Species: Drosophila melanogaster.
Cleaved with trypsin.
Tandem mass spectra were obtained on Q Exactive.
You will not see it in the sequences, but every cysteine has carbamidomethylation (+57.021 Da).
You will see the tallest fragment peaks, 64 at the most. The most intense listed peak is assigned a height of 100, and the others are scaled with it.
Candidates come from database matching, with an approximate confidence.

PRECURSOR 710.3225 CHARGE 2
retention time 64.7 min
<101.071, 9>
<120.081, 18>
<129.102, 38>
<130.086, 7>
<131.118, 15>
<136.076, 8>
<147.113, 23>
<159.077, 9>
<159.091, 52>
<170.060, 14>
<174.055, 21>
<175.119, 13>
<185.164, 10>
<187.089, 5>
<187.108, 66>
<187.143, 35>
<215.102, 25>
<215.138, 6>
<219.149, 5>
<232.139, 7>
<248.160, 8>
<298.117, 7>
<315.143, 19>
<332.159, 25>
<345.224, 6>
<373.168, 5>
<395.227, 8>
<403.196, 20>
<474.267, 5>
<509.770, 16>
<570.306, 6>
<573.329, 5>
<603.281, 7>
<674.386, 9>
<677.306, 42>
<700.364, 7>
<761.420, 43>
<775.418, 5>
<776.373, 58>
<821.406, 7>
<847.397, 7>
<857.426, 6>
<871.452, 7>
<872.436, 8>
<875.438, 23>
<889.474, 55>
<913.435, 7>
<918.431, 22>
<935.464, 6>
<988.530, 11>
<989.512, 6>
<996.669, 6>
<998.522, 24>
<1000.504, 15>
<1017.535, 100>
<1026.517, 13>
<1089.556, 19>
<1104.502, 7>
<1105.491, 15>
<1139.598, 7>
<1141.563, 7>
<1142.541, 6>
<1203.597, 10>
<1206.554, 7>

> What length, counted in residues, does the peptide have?
Its length is 13 residues.

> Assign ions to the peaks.
- 147.113: y1+
- 248.160: y2+
- 395.227: y3+
- 700.364: y6+
- 847.397: y7+
- 918.431: y8+
- 1104.502: y10+
- 603.281: y11++
- 215.102: b2+
- 373.168: b4+
- 129.102: y1-H2O+
- 130.086: y1-NH3+
- 187.108: a2+
- 120.081: immonium F

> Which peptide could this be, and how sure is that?
DVTGEAM(+15.99)SAFFTK
Assignment confidence: very likely
Alternatives: none close

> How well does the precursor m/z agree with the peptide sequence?
Computed m/z 710.3267, giving -5.9 ppm error.

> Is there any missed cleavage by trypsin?
No, none.

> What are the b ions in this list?
b2 and b4.

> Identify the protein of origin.
AT17959p (CG15128, Q8MSN1), residues 154 to 166 (shared; other genes: 1).